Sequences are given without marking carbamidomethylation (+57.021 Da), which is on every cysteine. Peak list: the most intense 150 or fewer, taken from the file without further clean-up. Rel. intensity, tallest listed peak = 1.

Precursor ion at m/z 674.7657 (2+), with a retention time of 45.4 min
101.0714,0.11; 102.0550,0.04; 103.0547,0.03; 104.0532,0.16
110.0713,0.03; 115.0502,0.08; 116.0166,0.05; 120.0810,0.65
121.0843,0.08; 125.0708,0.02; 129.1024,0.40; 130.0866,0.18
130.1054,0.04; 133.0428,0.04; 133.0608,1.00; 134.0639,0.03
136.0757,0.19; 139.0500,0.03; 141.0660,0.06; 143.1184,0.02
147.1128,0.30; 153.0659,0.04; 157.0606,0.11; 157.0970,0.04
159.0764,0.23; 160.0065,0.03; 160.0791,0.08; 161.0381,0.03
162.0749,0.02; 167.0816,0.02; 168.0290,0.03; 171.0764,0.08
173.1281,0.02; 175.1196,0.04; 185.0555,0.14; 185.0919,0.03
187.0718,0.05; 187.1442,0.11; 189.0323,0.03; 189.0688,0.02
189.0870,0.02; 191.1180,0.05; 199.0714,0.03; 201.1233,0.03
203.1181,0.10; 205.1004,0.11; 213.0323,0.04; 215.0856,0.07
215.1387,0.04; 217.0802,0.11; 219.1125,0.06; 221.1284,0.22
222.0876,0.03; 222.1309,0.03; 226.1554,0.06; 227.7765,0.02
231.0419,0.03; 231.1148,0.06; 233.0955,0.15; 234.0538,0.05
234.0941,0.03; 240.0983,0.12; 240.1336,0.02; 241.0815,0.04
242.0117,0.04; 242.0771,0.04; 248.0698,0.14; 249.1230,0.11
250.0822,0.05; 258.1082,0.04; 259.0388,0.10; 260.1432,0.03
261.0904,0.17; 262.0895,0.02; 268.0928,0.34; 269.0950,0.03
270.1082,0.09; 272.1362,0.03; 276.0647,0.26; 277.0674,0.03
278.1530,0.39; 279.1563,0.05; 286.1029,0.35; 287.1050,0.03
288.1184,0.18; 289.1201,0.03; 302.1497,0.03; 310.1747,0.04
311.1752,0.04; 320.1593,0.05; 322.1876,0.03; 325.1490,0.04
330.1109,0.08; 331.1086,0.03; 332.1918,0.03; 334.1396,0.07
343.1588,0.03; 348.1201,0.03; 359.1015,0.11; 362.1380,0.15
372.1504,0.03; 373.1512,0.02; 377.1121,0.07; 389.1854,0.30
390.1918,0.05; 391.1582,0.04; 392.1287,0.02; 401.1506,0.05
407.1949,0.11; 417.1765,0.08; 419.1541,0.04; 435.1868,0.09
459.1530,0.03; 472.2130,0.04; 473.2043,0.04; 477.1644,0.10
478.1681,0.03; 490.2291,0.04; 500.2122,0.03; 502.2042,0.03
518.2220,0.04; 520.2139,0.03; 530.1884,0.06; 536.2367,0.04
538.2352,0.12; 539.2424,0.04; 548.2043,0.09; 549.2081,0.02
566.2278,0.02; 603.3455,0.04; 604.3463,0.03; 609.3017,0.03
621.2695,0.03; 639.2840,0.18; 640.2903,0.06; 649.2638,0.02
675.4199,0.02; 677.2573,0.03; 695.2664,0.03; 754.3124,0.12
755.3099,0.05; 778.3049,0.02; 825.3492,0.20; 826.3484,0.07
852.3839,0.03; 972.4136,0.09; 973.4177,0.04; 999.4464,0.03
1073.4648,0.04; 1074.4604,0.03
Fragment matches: 102.0550 [imm(E)] | 104.0532 [imm(M)] | 120.0810 [imm(F)] | 121.0843 [imm(F) isotope] | 129.1024 [y1-H2O] | 130.0866 [y1-NH3] | 130.1054 [y1-H2O isotope] | 133.0428 [imm(C(cam))] | 147.1128 [y1] | 248.0698 [a2] | 260.1432 [y2-H2O] | 270.1082 [int(ADT-H2O)] | 276.0647 [b2] | 277.0674 [b2 isotope] | 278.1530 [y2] | 279.1563 [y2 isotope] | 288.1184 [int(ADT)] | 289.1201 [int(ADT) isotope] | 302.1497 [int(TFA-H2O)] | 320.1593 [int(TFA)] | 330.1109 [int(DTM-H2O)] | 334.1396 [int(FAD)] | 348.1201 [int(DTM)] | 359.1015 [b3-H2O] | 362.1380 [int(TME)] | 377.1121 [b3] | 389.1854 [y3-H2O] | 390.1918 [y3-H2O isotope] | 392.1287 [int(MEM)] | 407.1949 [y3] | 435.1868 [int(TFAD)] | 477.1644 [int(DTME)] | 478.1681 [int(DTME) isotope] | 538.2352 [y4] | 539.2424 [y4 isotope] | 621.2695 [y5-H2O] | 639.2840 [y5] | 640.2903 [y5 isotope] | 754.3124 [y6] | 755.3099 [y6 isotope] | 825.3492 [y7] | 826.3484 [y7 isotope] | 972.4136 [y8] | 973.4177 [y8 isotope] | 1073.4648 [y9] | 1074.4604 [y9 isotope]
Potential peptides:
#1 DCTFADTMEMK (99%)
Precursor mass error: +1.7 ppm
Backbone bonds with an ion: 9 of 10
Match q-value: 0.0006
Source protein: Cytochrome P450 4g1 (Cyp4g1, Q9V3S0)
Protein's organism: Drosophila melanogaster
Residues the ladder does not order: D1-C2

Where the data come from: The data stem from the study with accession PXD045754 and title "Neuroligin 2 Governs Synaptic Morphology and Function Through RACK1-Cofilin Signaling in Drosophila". Derived from Drosophila melanogaster. The sample: extract: affinity pull-down. Cleavage enzyme: trypsin. Tandem mass spectra were obtained on Q Exactive by means of HCD fragmentation.